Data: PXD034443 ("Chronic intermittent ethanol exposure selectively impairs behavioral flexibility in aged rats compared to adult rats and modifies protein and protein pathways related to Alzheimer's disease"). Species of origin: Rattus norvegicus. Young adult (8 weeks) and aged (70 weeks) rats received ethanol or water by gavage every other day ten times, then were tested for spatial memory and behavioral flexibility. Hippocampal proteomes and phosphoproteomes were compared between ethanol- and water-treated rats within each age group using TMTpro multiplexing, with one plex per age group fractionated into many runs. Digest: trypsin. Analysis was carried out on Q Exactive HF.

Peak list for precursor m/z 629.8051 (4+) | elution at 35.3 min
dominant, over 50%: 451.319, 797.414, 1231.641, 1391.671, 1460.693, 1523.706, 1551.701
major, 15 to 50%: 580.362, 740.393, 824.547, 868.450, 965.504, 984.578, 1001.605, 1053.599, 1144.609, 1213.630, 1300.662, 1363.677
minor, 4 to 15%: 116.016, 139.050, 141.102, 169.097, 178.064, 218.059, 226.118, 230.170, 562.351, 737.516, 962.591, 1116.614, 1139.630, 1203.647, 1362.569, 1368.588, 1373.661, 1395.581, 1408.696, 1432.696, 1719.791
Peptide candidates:
1. [TMTpro]-K[TMTpro]SC[Carbamidomethyl]C[Carbamidomethyl]SC[Carbamidomethyl]C[Carbamidomethyl]PAGC[Carbamidomethyl]EK[TMTpro] [0.99]
Formula: C82[13C]21H173N23[15N]6O32S5
Monoisotopic mass: 2515.1932 Da
Mass error: -0.7 ppm
Bonds covered: 12 of 12
Source protein: Metallothionein-3 (Mt3, P37361)
Protein's organism: Rattus norvegicus
Order taken from the database: none
Peak assignments: internal-PA-CO = 141.102, internal-PA = 169.097, internal-GC[Carbamidomethyl] = 218.059, internal-PAG = 226.118, y1 = 451.319, y2-H2O = 562.351, y2 = 580.362, b1 = 737.516, y3 = 740.393, y4 = 797.414, b2 = 824.547, y5 = 868.450, y6 = 965.504, b3 = 984.578, a4 = 1116.614, b4 = 1144.609, a5 = 1203.647, b5-H2O = 1213.630, b5 = 1231.641, a6 = 1363.677, b6-H2O = 1373.661, b6 = 1391.671, a7 = 1523.706, b7 = 1551.701, b9 = 1719.791